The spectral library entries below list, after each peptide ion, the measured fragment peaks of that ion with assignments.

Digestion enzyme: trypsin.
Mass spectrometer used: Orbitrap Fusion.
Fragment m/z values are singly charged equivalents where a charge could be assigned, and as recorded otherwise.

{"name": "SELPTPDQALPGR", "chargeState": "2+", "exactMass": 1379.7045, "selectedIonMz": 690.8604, "peakList": [[101.071,13,"immonium Q"],[110.071,20],[110.259,7],[116.983,7],[120.081,92],[129.102,60],[133.061,19],[136.076,46],[147.113,22],[151.171,7],[160.042,36],[160.333,7],[162.091,9],[162.707,11],[171.077,16],[171.113,21],[173.127,18],[175.119,32,"y1"],[178.053,91],[183.149,11],[189.087,36,"a2"],[192.015,19],[197.126,8],[199.108,31],[207.113,38],[210.025,100],[212.022,20],[212.102,7],[213.088,8],[215.138,10],[217.081,95,"b2"],[228.134,12],[235.109,16],[252.036,15],[272.173,10],[274.119,9],[329.193,35,"y3"],[330.163,10,"b3"],[345.219,16],[347.230,16],[427.229,35,"y8(2+)"],[513.318,11,"y5"],[515.263,22],[526.278,19,"y10(2+)"],[575.335,15],[600.343,12],[742.402,18],[780.423,10],[853.456,50,"y8"],[854.442,25],[867.457,14],[924.471,19],[1051.553,85,"y10"],[1068.530,26]]}
Assignment confidence: high, 99%

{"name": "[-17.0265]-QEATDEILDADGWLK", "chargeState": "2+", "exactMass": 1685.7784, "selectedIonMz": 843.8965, "peakList": [[120.082,15],[129.102,22,"y1-H2O"],[145.098,25],[147.113,26,"y1"],[159.092,16,"immonium W"],[192.015,16],[210.026,19],[217.082,17,"TD internal"],[244.108,16,"GW internal"],[245.076,41,"DE internal"],[260.197,23,"y2"],[312.120,34,"b3"],[337.683,15],[346.125,25,"TDE internal"],[395.157,60,"b4-H2O"],[413.168,47,"b4"],[484.243,15],[503.298,37,"y4"],[510.183,60,"b5-H2O"],[528.191,40,"b5"],[529.048,16],[618.323,20,"y5"],[657.231,44,"b6"],[689.362,36,"y6"],[706.712,14],[804.388,86,"y7"],[917.470,100,"y8"],[1005.819,17],[1030.542,29],[1134.893,15],[1471.101,15]]}
Assignment confidence: high, 99%

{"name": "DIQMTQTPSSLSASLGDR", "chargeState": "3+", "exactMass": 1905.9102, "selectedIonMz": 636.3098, "peakList": [[101.071,20,"immonium Q"],[102.055,6],[104.053,5,"immonium M"],[110.072,5],[120.081,10],[129.103,8],[131.082,7,"SA-CO internal"],[133.061,32],[133.086,13],[136.076,18],[141.102,7],[143.118,5],[147.113,8],[157.134,28],[158.093,5,"y1-NH3"],[159.077,10,"SA internal"],[159.092,4],[169.097,7],[173.129,12],[175.119,29,"y1"],[177.112,5],[178.054,7],[183.113,9],[185.092,5,"PS internal"],[185.128,36],[185.165,6],[201.089,5],[201.123,100,"a2"],[210.026,10],[229.118,29,"b2"],[230.114,10,"TQ internal"],[235.144,7],[246.144,5],[260.106,7,"QM internal"],[263.139,7],[277.117,13],[314.171,20],[343.144,8],[347.168,23,"y3"],[357.177,27,"b3"],[390.205,7],[398.192,4],[460.253,14,"y4"],[488.215,7,"b4"],[491.240,19],[547.284,38,"y5"],[561.300,7],[562.278,27],[572.242,5,"b5-NH3"],[589.252,4],[618.320,36,"y6"],[632.332,5],[675.360,18],[705.352,77,"y7"],[719.371,10],[724.337,6],[803.444,4],[818.436,10,"y8"],[860.473,23],[861.465,7],[905.464,14,"y9"],[959.538,15],[992.499,12,"y10"],[1093.547,7]]}
Assignment confidence: high, 99%